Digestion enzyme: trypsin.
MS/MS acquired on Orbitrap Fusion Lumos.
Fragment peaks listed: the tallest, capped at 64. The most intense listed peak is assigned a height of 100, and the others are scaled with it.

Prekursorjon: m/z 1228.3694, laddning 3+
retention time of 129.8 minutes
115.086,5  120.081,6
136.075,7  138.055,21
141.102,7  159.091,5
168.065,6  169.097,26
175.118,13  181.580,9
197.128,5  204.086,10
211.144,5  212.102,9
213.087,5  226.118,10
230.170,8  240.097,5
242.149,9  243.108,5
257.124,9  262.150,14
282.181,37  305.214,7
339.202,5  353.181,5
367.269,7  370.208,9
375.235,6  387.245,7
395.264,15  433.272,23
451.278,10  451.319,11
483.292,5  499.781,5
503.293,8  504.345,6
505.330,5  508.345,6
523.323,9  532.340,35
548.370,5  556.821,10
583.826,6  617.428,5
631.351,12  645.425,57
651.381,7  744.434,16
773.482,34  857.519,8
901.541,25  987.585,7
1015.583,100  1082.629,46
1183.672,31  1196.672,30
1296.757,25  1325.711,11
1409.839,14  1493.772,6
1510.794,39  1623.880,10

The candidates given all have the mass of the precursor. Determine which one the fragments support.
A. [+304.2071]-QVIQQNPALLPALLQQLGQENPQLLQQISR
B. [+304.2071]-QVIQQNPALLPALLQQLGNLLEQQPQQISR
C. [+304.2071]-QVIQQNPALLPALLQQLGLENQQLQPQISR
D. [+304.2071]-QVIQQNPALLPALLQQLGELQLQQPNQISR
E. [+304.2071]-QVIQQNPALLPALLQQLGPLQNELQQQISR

The answer is A.

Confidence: very high, 99%
Labelled peaks:
internal-PA-CO: 141.102
internal-PA: 169.097
y1: 175.118
internal-LP: 211.144
internal-NP: 212.102
internal-PQ: 226.118
internal-IQ: 242.149
internal-QN: 243.108
internal-QQ: 257.124
y2: 262.150
internal-PAL: 282.181
whole tag: 305.214
internal-PQL: 339.202
internal-IQQ: 370.208
y3: 375.235
internal-PALL: 395.264
b1: 433.272
internal-LLQQ: 483.292
y4: 503.293
a2: 504.345
internal-PALLQ: 523.323
b2: 532.340
a3: 617.428
y5: 631.351
b3: 645.425
internal-PALLQQ: 651.381
y6: 744.434
b4: 773.482
y7: 857.519
b5: 901.541
a6: 987.585
b6: 1015.583
y9: 1082.629
b8: 1183.672
y10: 1196.672
b9: 1296.757
y11: 1325.711
b10: 1409.839
y13-NH3: 1493.772
y13: 1510.794
y14: 1623.880